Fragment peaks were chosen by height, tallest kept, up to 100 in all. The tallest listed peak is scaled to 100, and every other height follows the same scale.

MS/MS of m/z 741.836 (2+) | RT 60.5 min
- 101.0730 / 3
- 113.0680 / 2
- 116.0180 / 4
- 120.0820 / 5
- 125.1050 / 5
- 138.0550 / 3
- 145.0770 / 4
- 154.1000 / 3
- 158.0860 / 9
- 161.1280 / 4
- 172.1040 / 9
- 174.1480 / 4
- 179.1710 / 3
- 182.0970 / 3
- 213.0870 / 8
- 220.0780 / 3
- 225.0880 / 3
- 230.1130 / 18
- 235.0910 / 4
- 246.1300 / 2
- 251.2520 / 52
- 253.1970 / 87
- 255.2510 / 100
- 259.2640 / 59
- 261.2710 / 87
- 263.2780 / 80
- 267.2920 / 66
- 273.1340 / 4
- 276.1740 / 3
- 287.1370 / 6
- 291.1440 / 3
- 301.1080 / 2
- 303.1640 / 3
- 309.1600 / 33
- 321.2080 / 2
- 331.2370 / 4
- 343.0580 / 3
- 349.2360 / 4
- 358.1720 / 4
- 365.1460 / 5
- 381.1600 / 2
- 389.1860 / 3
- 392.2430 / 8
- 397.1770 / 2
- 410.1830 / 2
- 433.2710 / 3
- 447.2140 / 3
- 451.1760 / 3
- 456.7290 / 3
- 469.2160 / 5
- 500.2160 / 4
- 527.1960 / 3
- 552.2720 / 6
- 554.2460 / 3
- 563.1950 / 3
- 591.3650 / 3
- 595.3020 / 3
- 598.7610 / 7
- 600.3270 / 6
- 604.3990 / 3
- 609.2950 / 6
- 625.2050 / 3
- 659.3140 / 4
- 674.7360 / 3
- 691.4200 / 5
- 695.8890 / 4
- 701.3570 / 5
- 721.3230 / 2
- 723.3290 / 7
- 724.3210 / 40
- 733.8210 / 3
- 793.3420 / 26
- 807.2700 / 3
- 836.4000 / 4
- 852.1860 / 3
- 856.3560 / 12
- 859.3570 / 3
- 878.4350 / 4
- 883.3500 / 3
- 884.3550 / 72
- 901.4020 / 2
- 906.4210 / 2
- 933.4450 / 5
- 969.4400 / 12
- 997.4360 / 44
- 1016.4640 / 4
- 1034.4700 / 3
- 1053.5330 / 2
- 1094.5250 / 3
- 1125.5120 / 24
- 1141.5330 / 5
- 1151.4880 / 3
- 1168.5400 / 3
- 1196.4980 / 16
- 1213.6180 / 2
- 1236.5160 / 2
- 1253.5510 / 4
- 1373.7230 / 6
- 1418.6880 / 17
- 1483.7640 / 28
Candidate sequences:
1. [TMTpro]-SC[Carbamidomethyl]GDC[Carbamidomethyl]IQAGPN (99%)
PTMs: a TMTpro tag on the N-terminus, carbamidomethylation on C2 and carbamidomethylation on C5
Elemental formula: C52[13C]7H96N16[15N]2O22S2
Share of listed intensity explained: 23%
Backbone bonds with an ion: 9 of 10
Source protein: Integrin beta (Itgb1, G3HZ55)
Residues: 34-44
Precursor neutral mass: 1481.657 Da
Cleavage: one end was not made by the enzyme
Residues the ladder does not order: P10-N11
Assigned peaks: 213.0870 -> y2-NH3, 230.1130 -> y2, 287.1370 -> y3, 358.1720 -> y4, 392.2430 -> b1, 552.2720 -> b2, 609.2950 -> b3, 724.3210 -> b4, 856.3560 -> y8-H2O, 884.3550 -> b5, 969.4400 -> a6, 997.4360 -> b6, 1125.5120 -> b7, 1236.5160 -> b9-NH3, 1253.5510 -> b9

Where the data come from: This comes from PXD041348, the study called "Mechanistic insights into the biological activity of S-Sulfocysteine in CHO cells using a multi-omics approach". Sample species: Cricetulus griseus. Recorded for this sample: run type: fraction series; strain: CHO-K1 GS; material: cells; extract: tryptic peptides, high pH reversed-phase fraction; fraction: fraction 1. The proteins underwent trypsin digestion. MS/MS acquired on timsTOF Pro.